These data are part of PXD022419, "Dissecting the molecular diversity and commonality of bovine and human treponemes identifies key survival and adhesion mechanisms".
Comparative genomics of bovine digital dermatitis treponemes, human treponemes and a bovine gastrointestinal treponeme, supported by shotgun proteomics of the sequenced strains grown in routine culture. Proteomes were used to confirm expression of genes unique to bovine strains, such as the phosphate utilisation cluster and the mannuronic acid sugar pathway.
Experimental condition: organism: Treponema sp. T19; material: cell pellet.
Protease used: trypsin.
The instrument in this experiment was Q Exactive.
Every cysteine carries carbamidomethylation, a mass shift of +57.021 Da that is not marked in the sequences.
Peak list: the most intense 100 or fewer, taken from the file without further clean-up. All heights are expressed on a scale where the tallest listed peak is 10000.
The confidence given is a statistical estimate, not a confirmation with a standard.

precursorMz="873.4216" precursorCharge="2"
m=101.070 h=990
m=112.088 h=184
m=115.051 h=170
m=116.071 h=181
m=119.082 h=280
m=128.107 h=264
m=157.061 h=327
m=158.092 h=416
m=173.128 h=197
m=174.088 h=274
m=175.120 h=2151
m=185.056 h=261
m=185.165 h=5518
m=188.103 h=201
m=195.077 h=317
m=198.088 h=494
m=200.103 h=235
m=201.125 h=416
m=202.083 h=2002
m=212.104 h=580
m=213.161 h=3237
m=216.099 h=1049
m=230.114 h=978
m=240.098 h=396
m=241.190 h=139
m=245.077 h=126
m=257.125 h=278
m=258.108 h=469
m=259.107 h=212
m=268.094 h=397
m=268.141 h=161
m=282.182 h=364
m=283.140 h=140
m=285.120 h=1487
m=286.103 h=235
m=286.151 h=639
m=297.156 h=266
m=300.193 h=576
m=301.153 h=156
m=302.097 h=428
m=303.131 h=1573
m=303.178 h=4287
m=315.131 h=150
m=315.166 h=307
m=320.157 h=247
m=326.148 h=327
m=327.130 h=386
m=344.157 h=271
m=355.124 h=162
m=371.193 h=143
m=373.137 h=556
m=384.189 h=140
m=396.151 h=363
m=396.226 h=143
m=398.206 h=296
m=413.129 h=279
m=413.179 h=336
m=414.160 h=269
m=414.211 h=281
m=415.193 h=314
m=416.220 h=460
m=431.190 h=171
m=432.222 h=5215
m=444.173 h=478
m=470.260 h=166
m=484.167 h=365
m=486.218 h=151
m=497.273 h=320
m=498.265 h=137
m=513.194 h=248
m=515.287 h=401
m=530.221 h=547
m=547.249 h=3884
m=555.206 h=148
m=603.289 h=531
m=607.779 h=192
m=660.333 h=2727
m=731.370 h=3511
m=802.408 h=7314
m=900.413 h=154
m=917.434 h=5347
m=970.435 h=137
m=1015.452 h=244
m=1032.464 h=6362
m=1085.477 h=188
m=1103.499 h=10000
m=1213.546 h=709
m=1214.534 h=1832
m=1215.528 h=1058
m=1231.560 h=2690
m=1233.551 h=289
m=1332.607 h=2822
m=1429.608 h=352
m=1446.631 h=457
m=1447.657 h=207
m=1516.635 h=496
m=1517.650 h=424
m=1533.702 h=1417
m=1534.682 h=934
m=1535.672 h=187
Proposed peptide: VLSNTQADDAAIDEQR
Reliability: 99%
Elemental formula: C70H116N22O30 | Calculated mass: 1744.8228 Da | Backbone bonds with an ion: 14 of 15 | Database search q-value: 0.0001 | Protein: Pyruvate:ferredoxin (Flavodoxin) oxidoreductase (HMPREF9195_00206, A0AA87NRN2) | Position in protein: 924-939
Interpreted peaks: {"175.120": "y1 +R", "303.178": "y2 +Q", "432.222": "y3 +E", "547.249": "y4 +D", "660.333": "y5 +I", "731.370": "y6 +A", "802.408": "y7 +A", "917.434": "y8 +D", "1032.464": "y9 +D", "1103.499": "y10 +A", "1231.560": "y11 +Q", "1332.607": "y12 +T", "213.161": "b2 +VL", "300.193": "b3 +S", "515.287": "b5 +NT", "158.092": "y1-NH3", "286.151": "y2-NH3", "414.211": "y3-H2O", "415.193": "y3-NH3", "530.221": "y4-NH3", "900.413": "y8-NH3", "1213.546": "y11-H2O", "1214.534": "y11-NH3", "282.182": "b3-H2O", "396.226": "b4-H2O", "497.273": "b5-H2O", "185.165": "a2", "173.128": "internal-LS-CO", "174.088": "internal-SN-CO", "188.103": "internal-NT-CO", "198.088": "internal-NT-H2O", "200.103": "internal-QA", "201.125": "internal-LS", "202.083": "internal-SN", "212.104": "internal-TQ-H2O", "216.099": "internal-NT", "230.114": "internal-TQ", "240.098": "internal-EQ-H2O", "245.077": "internal-DE", "258.108": "internal-EQ", "283.140": "internal-TQA-H2O", "285.120": "internal-SNT-H2O", "297.156": "internal-LSN-H2O", "301.153": "internal-TQA", "302.097": "internal-ADD", "303.131": "internal-SNT", "315.131": "internal-QAD", "315.166": "internal-LSN", "326.148": "internal-NTQ-H2O", "344.157": "internal-NTQ", "355.124": "internal-DEQ-H2O", "371.193": "internal-DAAI", "373.137": "internal-DEQ", "431.190": "internal-SNTQ", "486.218": "internal-IDEQ", "101.070": "Q immonium", "112.088": "R-NH3 immonium", "1215.528": "y11-NH3 isotope"}